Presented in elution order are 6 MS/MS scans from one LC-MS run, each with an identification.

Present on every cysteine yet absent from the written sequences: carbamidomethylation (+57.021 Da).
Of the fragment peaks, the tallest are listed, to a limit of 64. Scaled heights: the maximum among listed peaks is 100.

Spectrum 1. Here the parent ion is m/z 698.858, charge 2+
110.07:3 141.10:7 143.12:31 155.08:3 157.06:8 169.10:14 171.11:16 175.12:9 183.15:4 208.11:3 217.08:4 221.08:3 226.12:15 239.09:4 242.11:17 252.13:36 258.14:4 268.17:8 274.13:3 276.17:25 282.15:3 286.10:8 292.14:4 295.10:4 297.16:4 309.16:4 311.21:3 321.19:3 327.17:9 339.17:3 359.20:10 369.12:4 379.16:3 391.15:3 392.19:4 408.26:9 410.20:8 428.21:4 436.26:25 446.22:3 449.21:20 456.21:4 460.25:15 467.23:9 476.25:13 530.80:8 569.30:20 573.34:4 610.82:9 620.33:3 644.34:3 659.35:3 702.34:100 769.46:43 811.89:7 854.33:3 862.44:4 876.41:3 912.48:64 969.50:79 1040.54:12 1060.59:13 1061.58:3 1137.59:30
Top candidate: ASTPAGPIPEAETR
Probability: 99%
Not ruled out: none found
Molecular formula: C59H97N17O22
Protein's organism: Homo sapiens
Order not fixed by the main ion series: A1-T3, P7-I8, P9-E10, A11-E12
Fragment assignments:
110.07 3 ?
141.10 7 internal-PA-CO
143.12 31 ?
155.08 3 internal-GP
157.06 8 ?
169.10 14 internal-PA
171.11 16 ?
175.12 9 y1
183.15 4 ?
208.11 3 ?
217.08 4 ?
221.08 3 ?
226.12 15 internal-PAG
239.09 4 ?
242.11 17 b3-H2O
252.13 36 ?
258.14 4 ?
268.17 8 internal-GPI
274.13 3 ?
276.17 25 y2
282.15 3 ?
286.10 8 ?
292.14 4 ?
295.10 4 ?
297.16 4 ?
309.16 4 ?
311.21 3 ?
321.19 3 ?
327.17 9 internal-TPAG
339.17 3 b4-H2O
359.20 10 ?
369.12 4 ?
379.16 3 ?
391.15 3 ?
392.19 4 ?
408.26 9 ?
410.20 8 b5-H2O
428.21 4 b5
436.26 25 internal-PAGPI
446.22 3 ?
449.21 20 ?
456.21 4 ?
460.25 15 ?
467.23 9 b6-H2O
476.25 13 y4
530.80 8 ?
569.30 20 y11++
573.34 4 ?
610.82 9 y12-H2O++
620.33 3 ?
644.34 3 ?
659.35 3 ?
702.34 100 y6
769.46 43 ?
811.89 7 ?
854.33 3 ?
862.44 4 ?
876.41 3 ?
912.48 64 y8
969.50 79 y9
1040.54 12 y10
1060.59 13 ?
1061.58 3 ?
1137.59 30 y11

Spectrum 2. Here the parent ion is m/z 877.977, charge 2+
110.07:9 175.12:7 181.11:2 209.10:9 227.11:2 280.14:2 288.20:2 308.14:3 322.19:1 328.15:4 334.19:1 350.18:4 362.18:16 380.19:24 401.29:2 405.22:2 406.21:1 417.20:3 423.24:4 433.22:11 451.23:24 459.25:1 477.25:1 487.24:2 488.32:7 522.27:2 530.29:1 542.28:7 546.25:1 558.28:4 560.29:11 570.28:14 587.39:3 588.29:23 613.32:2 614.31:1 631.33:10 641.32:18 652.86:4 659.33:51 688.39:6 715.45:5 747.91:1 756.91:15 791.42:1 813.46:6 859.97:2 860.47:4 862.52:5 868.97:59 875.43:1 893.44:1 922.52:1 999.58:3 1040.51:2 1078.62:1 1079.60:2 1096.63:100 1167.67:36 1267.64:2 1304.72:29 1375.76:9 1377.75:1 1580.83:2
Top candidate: ELHAHAPHFQVSLLR
Probability: 99%
Not ruled out: none found
Molecular formula: C80H123N25O20
Protein's organism: Homo sapiens
Order not fixed by the main ion series: none
Fragment assignments:
110.07 9 imm. H
175.12 7 y1
181.11 2 internal-HA-CO
209.10 9 internal-HA
227.11 2 ?
280.14 2 internal-AHA
288.20 2 y2
308.14 3 ?
322.19 1 internal-LHA
328.15 4 ?
334.19 1 ?
350.18 4 ?
362.18 16 b3-H2O
380.19 24 b3
401.29 2 y3
405.22 2 ?
406.21 1 ?
417.20 3 internal-HAHA
423.24 4 a4
433.22 11 b4-H2O
451.23 24 b4
459.25 1 internal-LHAH
477.25 1 ?
487.24 2 ?
488.32 7 y4
522.27 2 ?
530.29 1 ?
542.28 7 ?
546.25 1 ?
558.28 4 ?
560.29 11 a5
570.28 14 b5-H2O
587.39 3 y5
588.29 23 b5
613.32 2 ?
614.31 1 ?
631.33 10 a6
641.32 18 b6-H2O
652.86 4 y11++
659.33 51 b6
688.39 6 y12++
715.45 5 y6
747.91 1 y13-H2O++
756.91 15 y13++
791.42 1 ?
813.46 6 y14++
859.97 2 ?
860.47 4 ?
862.52 5 y7
868.97 59 parent-H2O++
875.43 1 b8-H2O
893.44 1 b8
922.52 1 ?
999.58 3 y8
1040.51 2 b9
1078.62 1 y9-H2O
1079.60 2 y9-NH3
1096.63 100 y9
1167.67 36 y10
1267.64 2 b11
1304.72 29 y11
1375.76 9 y12
1377.75 1 ?
1580.83 2 b14

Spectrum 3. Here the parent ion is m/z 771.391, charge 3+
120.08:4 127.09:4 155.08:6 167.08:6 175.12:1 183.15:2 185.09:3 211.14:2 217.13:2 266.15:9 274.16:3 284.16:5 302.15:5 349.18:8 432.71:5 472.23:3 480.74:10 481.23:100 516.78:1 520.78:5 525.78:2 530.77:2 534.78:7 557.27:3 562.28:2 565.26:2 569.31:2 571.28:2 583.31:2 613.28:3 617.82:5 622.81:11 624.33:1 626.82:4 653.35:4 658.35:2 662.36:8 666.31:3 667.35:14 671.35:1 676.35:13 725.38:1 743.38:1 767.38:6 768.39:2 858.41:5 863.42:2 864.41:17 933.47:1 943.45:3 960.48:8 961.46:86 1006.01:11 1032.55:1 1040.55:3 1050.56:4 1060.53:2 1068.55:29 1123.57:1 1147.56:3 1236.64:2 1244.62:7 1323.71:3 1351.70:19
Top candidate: GPFPTSRDPLPSVPPTTTN(deam)SSR
Probability: 99%
Not ruled out: none found
Molecular formula: C100H158N28O35
Protein's organism: Homo sapiens
Order not fixed by the main ion series: G1-P2, P4-R7, P9-L10, P15-T16, T18-N19
Fragment assignments:
120.08 4 imm. F
127.09 4 a2
155.08 6 b2
167.08 6 internal-PS-H2O
175.12 1 y1
183.15 2 internal-PL-CO
185.09 3 internal-PS
211.14 2 internal-PL
217.13 2 ?
266.15 9 internal-PSV-H2O
274.16 3 a3
284.16 5 internal-PSV
302.15 5 b3
349.18 8 y3
432.71 5 y8++
472.23 3 y9-H2O++
480.74 10 ?
481.23 100 y9++
516.78 1 ?
520.78 5 ?
525.78 2 b10-H2O++
530.77 2 y10++
534.78 7 b10++
557.27 3 internal-PTSRD
562.28 2 ?
565.26 2 y5
569.31 2 ?
571.28 2 ?
583.31 2 b11++
613.28 3 internal-PPTTTN(deam)
617.82 5 b12-H2O++
622.81 11 y12++
624.33 1 ?
626.82 4 b12++
653.35 4 ?
658.35 2 ?
662.36 8 ?
666.31 3 y6
667.35 14 b13-H2O++
671.35 1 ?
676.35 13 b13++
725.38 1 ?
743.38 1 b7
767.38 6 ?
768.39 2 ?
858.41 5 b8
863.42 2 ?
864.41 17 y8
933.47 1 ?
943.45 3 y9-H2O
960.48 8 ?
961.46 86 y9
1006.01 11 y19++
1032.55 1 ?
1040.55 3 a10
1050.56 4 ?
1060.53 2 y10
1068.55 29 b10
1123.57 1 ?
1147.56 3 y11
1236.64 2 ?
1244.62 7 y12
1323.71 3 a13
1351.70 19 b13

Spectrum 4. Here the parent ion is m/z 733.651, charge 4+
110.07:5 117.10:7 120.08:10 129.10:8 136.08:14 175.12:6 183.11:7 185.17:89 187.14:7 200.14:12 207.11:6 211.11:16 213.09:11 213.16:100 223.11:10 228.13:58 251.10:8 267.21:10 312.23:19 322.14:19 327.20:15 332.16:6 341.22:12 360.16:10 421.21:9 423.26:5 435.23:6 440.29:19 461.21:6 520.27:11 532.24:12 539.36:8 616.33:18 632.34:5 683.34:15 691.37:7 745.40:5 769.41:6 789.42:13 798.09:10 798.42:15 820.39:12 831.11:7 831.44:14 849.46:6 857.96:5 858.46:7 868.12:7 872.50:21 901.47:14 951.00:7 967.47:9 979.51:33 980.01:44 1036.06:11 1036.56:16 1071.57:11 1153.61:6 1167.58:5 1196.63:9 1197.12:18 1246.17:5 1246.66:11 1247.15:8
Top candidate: VLVQVSYAIGVSHPLSISIFHYGTSQK picked at isotope +1
Probability: 90%
Not ruled out: none found
Molecular formula: C136H212N34O38
Protein's organism: Homo sapiens
Order not fixed by the main ion series: V1-L2, S6-Y7, P14-I17, S18-I19, G23-K27
Fragment assignments:
110.07 5 imm. H
117.10 7 ?
120.08 10 imm. F
129.10 8 y1-H2O
136.08 14 imm. Y
175.12 6 ?
183.11 7 ?
185.17 89 a2
187.14 7 ?
200.14 12 internal-VQ-CO
207.11 6 ?
211.11 16 ?
213.09 11 ?
213.16 100 b2
223.11 10 internal-SY-CO
228.13 58 internal-VQ
251.10 8 internal-SY
267.21 10 ?
312.23 19 b3
322.14 19 internal-SYA
327.20 15 internal-VQV
332.16 6 ?
341.22 12 internal-LVQ
360.16 10 ?
421.21 9 internal-VSYA
423.26 5 b4-NH3
435.23 6 internal-SYAI
440.29 19 b4
461.21 6 ?
520.27 11 y5
532.24 12 ?
539.36 8 b5
616.33 18 ?
632.34 5 ?
683.34 15 y6
691.37 7 ?
745.40 5 ?
769.41 6 ?
789.42 13 y14++
798.09 10 y22+++
798.42 15 y22+++ isotope
820.39 12 y7
831.11 7 y23+++
831.44 14 y23+++ isotope
849.46 6 ?
857.96 5 y15++
858.46 7 y15++ isotope
868.12 7 ?
872.50 21 ?
901.47 14 y16++
951.00 7 y17++
967.47 9 y8
979.51 33 y18++
980.01 44 y18++ isotope
1036.06 11 y19++
1036.56 16 y19++ isotope
1071.57 11 y20++
1153.61 6 ?
1167.58 5 y10
1196.63 9 y22++
1197.12 18 y22++ isotope
1246.17 5 y23++
1246.66 11 ?
1247.15 8 ?

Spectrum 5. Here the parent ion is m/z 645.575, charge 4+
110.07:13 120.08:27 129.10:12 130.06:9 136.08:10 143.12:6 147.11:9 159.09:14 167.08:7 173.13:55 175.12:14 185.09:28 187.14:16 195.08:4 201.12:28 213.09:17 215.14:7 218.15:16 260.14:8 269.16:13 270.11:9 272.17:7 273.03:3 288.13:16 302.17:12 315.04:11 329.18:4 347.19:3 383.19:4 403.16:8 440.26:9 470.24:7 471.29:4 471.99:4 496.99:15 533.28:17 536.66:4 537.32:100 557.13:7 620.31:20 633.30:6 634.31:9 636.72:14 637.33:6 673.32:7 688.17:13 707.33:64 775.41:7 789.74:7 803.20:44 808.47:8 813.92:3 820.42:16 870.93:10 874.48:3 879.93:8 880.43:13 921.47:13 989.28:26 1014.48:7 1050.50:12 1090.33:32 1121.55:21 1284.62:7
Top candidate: DPGLQHGQLFNHLAETLSSWEAK picked at isotope +1
Probability: 90%
Not ruled out: none found
Molecular formula: C115H172N32O36
Protein's organism: Homo sapiens
Order not fixed by the main ion series: D1-P2, Q5-L13
Fragment assignments:
110.07 13 imm. H
120.08 27 imm. F
129.10 12 y1-H2O
130.06 9 ?
136.08 10 ?
143.12 6 ?
147.11 9 y1
159.09 14 imm. W
167.08 7 ?
173.13 55 ?
175.12 14 ?
185.09 28 a2
187.14 16 ?
195.08 4 b2-H2O
201.12 28 y2-NH3
213.09 17 b2
215.14 7 ?
218.15 16 y2
260.14 8 ?
269.16 13 ?
270.11 9 b3
272.17 7 ?
273.03 3 ?
288.13 16 ?
302.17 12 internal-TLS
315.04 11 ?
329.18 4 y3-H2O
347.19 3 y3
383.19 4 b4
403.16 8 internal-SWE
440.26 9 ?
470.24 7 ?
471.29 4 ?
471.99 4 ?
496.99 15 ?
533.28 17 y4
536.66 4 ?
537.32 100 ?
557.13 7 ?
620.31 20 y5
633.30 6 ?
634.31 9 ?
636.72 14 ?
637.33 6 ?
673.32 7 ?
688.17 13 ?
707.33 64 y6
775.41 7 ?
789.74 7 ?
803.20 44 ?
808.47 8 ?
813.92 3 ?
820.42 16 y7
870.93 10 b16-H2O++
874.48 3 ?
879.93 8 b16++
880.43 13 b16++ isotope
921.47 13 y8
989.28 26 ?
1014.48 7 ?
1050.50 12 y9
1090.33 32 ?
1121.55 21 y10
1284.62 7 ?

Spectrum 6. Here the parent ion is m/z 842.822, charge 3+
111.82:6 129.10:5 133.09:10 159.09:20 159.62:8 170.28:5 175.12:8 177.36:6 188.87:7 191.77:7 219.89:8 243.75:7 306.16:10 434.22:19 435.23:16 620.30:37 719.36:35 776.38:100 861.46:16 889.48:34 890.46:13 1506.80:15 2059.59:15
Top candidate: VLWWSILQTLILVAIGVWQMR picked at isotope +1
Probability: 90%
Not ruled out: none found
Molecular formula: C123H193N29O26S
Protein's organism: Homo sapiens
Order not fixed by the main ion series: V1-A14
Fragment assignments:
111.82 6 ?
129.10 5 ?
133.09 10 ?
159.09 20 imm. W
159.62 8 ?
170.28 5 ?
175.12 8 y1
177.36 6 ?
188.87 7 ?
191.77 7 ?
219.89 8 ?
243.75 7 ?
306.16 10 y2
434.22 19 y3
435.23 16 ?
620.30 37 y4
719.36 35 y5
776.38 100 y6
861.46 16 ?
889.48 34 y7
890.46 13 ?
1506.80 15 ?
2059.59 15 ?

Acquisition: The sample originates from Homo sapiens. Enzyme: trypsin. Peptide fragmentation: HCD.